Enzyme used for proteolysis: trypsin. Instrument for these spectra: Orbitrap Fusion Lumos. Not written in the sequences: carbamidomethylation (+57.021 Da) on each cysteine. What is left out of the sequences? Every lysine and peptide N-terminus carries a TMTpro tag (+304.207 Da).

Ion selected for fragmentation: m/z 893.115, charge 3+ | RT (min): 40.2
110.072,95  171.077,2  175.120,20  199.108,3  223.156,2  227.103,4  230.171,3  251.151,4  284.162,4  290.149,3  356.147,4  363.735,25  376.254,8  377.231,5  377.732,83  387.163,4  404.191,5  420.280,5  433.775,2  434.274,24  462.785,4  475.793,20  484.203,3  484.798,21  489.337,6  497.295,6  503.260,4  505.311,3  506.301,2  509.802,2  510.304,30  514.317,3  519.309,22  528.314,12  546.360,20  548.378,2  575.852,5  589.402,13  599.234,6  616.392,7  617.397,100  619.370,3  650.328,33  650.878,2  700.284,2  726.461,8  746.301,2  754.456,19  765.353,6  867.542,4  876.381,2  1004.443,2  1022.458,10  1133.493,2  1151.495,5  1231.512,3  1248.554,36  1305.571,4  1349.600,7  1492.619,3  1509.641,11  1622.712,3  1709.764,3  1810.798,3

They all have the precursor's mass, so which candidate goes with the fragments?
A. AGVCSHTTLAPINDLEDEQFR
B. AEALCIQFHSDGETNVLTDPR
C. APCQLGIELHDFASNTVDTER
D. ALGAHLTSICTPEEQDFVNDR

Which one? D, ALGAHLTSICTPEEQDFVNDR.

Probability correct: 0.99
Matched peaks:
m/z 175.120: y_1
m/z 290.149: y_2
m/z 404.191: y_3
m/z 503.260: y_4
m/z 650.328: y_5
m/z 765.353: y_6
m/z 1022.458: y_8
m/z 1151.495: y_9
m/z 1248.554: y_10
m/z 1349.600: y_11
m/z 1509.641: y_12
m/z 1622.712: y_13
m/z 1709.764: y_14
m/z 1810.798: y_15
m/z 376.254: b_1
m/z 489.337: b_2
m/z 546.360: b_3
m/z 617.397: b_4
m/z 754.456: b_5
m/z 377.732: b_5 2+
m/z 867.542: b_6
m/z 434.274: b_6 2+
m/z 484.798: b_7 2+
m/z 528.314: b_8 2+
m/z 387.163: y_3-NH3
m/z 876.381: y_7-NH3
m/z 1004.443: y_8-H2O
m/z 1133.493: y_9-H2O
m/z 1492.619: y_12-NH3
m/z 475.793: b_7-H2O 2+
m/z 519.309: b_8-H2O 2+
m/z 575.852: b_9-H2O 2+
m/z 589.402: a_4
m/z 726.461: a_5
m/z 199.108: int(TP)
m/z 223.156: int(HL-CO)
m/z 227.103: int(PE)
m/z 251.151: int(HL)
m/z 356.147: int(PEE)
m/z 484.203: int(PEEQ)
m/z 599.234: int(PEEQD)
m/z 746.301: int(PEEQDF)
m/z 110.072: Imm-H